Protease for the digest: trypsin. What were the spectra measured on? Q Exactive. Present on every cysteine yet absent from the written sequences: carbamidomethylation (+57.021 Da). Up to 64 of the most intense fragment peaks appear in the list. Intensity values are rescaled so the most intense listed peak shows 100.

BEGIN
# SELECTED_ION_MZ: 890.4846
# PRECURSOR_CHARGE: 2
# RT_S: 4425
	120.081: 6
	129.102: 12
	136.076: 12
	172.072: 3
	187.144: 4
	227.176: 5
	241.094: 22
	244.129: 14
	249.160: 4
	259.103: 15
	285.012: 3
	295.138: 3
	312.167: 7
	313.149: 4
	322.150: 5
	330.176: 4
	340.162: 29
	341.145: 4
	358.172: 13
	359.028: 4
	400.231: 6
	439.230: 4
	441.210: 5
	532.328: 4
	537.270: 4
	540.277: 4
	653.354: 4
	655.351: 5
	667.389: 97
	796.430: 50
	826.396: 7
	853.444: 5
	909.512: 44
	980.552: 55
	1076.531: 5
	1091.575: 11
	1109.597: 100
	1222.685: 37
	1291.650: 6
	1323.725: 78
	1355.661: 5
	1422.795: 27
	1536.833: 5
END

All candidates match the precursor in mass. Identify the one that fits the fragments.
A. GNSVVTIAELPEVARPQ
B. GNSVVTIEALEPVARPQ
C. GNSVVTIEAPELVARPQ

B, sequence GNSVVTIEALEPVARPQ.

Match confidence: 0.99
Explained peaks: 244.129 y(2); 400.231 y(3); 667.389 y(6); 796.430 y(7); 909.512 y(8); 980.552 y(9); 1109.597 y(10); 1222.685 y(11); 1323.725 y(12); 1422.795 y(13); 172.072 b(2); 259.103 b(3); 358.172 b(4); 1536.833 b(15); 1091.575 y(10)-H2O; 241.094 b(3)-H2O; 340.162 b(4)-H2O; 341.145 b(4)-NH3; 439.230 b(5)-H2O; 540.277 b(6)-H2O; 853.444 b(9)-H2O; 330.176 a(4)